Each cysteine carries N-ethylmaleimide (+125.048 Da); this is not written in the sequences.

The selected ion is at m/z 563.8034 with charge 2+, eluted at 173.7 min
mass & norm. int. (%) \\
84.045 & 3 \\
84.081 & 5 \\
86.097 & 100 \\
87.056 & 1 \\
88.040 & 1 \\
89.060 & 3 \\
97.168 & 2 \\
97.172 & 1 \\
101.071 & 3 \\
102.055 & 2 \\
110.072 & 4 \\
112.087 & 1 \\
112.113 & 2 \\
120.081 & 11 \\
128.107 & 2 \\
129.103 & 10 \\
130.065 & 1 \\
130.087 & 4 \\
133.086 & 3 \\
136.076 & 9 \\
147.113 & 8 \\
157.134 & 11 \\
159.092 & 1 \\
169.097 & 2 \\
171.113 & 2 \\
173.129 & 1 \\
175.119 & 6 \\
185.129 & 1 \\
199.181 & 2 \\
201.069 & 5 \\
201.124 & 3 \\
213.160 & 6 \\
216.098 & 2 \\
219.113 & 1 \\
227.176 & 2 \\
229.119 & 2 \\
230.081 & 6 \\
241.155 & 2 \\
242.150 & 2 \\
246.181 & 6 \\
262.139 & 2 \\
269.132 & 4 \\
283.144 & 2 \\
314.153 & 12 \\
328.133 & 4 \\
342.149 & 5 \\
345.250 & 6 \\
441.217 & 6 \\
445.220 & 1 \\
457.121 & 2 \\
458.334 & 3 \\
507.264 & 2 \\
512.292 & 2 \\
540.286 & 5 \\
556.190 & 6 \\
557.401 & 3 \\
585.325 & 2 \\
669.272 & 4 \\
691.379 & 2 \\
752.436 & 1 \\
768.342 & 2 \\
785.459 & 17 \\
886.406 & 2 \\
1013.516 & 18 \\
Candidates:
1. ICCVIVVK (almost certain, 99%)
Modifications: only the fixed ones
Molecular formula: C51H87N11O13S2
Monoisotopic mass: 1125.5926 Da
Precursor error: -0.3 ppm
Share of listed intensity explained: 65%
Backbone bonds with an ion: 7 of 7
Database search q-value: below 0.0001
Neutral mass: 1125.592 Da
Order taken from the database: none
Labelled peaks: 84.08 -> imm(K-NH3) | 86.10 -> imm(L/I) | 129.10 -> y1-H2O | 130.09 -> y1-NH3 | 147.11 -> y1 | 213.16 -> internal VI | 246.18 -> y2 | 314.15 -> a2 | 328.13 -> internal CV | 342.15 -> b2 | 345.25 -> y3 | 441.22 -> internal CVI | 457.12 -> internal CC | 458.33 -> y4 | 507.26 -> y7++ | 540.29 -> internal CVIV | 556.19 -> internal CCV | 557.40 -> y5 | 669.27 -> b4 | 785.46 -> y6 | 1013.52 -> y7

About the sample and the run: The sample comes from Drosophila melanogaster. Sample conditions: strain: S2R+; material: cells; genotype: control knockdown (lacZ dsRNA). Enzyme used for proteolysis: trypsin. The instrument was Q Exactive Plus, and the fragmentation method was HCD.